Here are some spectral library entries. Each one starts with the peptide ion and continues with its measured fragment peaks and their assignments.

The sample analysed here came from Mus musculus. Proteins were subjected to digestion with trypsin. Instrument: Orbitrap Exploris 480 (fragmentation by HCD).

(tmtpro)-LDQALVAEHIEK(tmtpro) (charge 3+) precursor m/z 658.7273
110.072 999 Imm-H
120.081 141
175.120 242
223.156 141 int. HI-CO
230.171 129
249.099 59 int. EH-H2O
251.151 70 int. HI
267.110 78 int. EH
305.215 137 cleaved tag
331.196 69
338.147 89 int. AEH
366.716 135
388.289 76
415.758 93 y4 2+
418.300 131 b1
423.258 97
451.321 267 y1
533.328 224 b2
550.354 52
562.355 97 y2-H2O
580.365 511 y2
641.363 55 b9 2+
661.388 286 b3
693.450 338 y3
704.429 67 a4
711.422 148
732.425 777 b4
817.515 61 a5
826.449 64
830.510 143 y4
845.509 570 b5
944.578 182 b6
959.552 50 y5
1015.615 139 b7
1030.591 76 y6
1144.658 209 b8
1155.582 49
1156.586 52
1160.598 63
1161.601 84
Match confidence: 0.99

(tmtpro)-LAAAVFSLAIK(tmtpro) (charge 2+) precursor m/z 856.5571
110.072 387
120.081 272 Imm-F
175.120 112
230.171 217
232.178 126
233.181 208
305.215 385 cleaved tag
388.289 108
390.304 306 a1
418.299 717 b1
450.318 52
451.321 845 y1
489.337 590 b2
532.380 60 a3
560.375 613 b3
564.406 394 y2
603.417 70 a4
630.408 53
631.413 999 b4
635.444 413 y3
702.487 105 a5
730.482 836 b5
748.529 162 y4
835.561 247 y5
849.557 56 a6
877.551 390 b6
946.572 206 b7-H2O
964.582 316 b7
982.630 268 y6
1014.508 92
1015.511 98
1059.657 262 b8-H2O
1077.668 82 b8
1081.698 123 y7
1148.704 312 b9
1152.737 83 y8
1261.789 57 b10
1294.810 69 y10
1550.968 112
1551.965 191
Match confidence: 0.99

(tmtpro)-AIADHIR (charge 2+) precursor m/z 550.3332
110.072 276 Imm-H
112.087 23 Imm-R-NH3
116.071 47
158.093 49 y1-NH3
175.120 382 y1
223.156 82 int. HI-CO
230.171 48
251.151 101 int. HI
271.177 51 y2-NH3
288.203 71 y2
305.215 25 cleaved tag
324.131 26 int. ADH
348.258 22 a1
366.178 23 int. DHI
376.253 87 b1
390.226 25
392.737 73
406.735 73 b5 2+
408.236 113 y3-NH3
425.263 999 y3
437.216 46 int. IADH
489.337 68 b2
518.284 26
523.264 44 y4-NH3
560.375 67 b3
657.341 22
675.403 432 b4
724.412 24 y6
784.466 26 a5
812.461 83 b5
870.495 26
922.498 51
925.510 26
927.515 49
937.523 55
938.522 262
939.522 301
942.531 220
943.535 277
944.539 366
Match confidence: 0.99

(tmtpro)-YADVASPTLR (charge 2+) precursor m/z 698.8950
110.072 57
116.071 34
158.093 62 y1-NH3
175.120 399 y1
181.098 81
230.171 189
233.181 77
288.204 73 y2
302.823 55
305.215 252 cleaved tag
348.221 59
440.284 155 a1
451.321 128
468.279 190 b1
469.280 286 y4-NH3
486.305 173 y4
548.375 122
556.310 59 y5-NH3
573.338 70 y5
598.407 328
644.375 111 y6
654.345 345 b3
743.444 999 y7
753.414 125 b4
821.474 57
824.452 152 b5
849.470 51
858.470 72 y8
893.474 95 b6-H2O
911.486 97 b6
929.508 132 y9
1167.616 54
1219.619 112
1222.632 79
1224.640 96
1234.644 123
1235.641 276
1236.643 429
1240.657 276
1241.661 471
Match confidence: 0.99

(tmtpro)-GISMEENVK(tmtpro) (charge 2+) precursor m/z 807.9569
173.150 97
230.171 722
232.177 207
233.181 214
305.215 393 cleaved tag
343.198 131
388.289 318
418.300 97
451.321 999 y1
548.375 250
550.392 267 y2
594.326 223
664.434 360 y3
665.400 170 a4
693.396 639 b4
775.464 82 y4-H2O
790.477 81
793.477 201 y4
794.444 105 a5
821.452 100
822.439 473 b5
922.521 184 y5
923.482 141 a6
951.482 462 b6
1037.530 92 a7
1065.525 820 b7
1136.595 112 a8
1164.595 346 b8
1182.603 108
1230.623 87
1304.666 86
1310.699 136
1385.741 110
1441.777 99
1442.763 121
1453.772 178
1454.772 272
1455.773 370
1457.782 331
1459.789 885
Match confidence: 0.99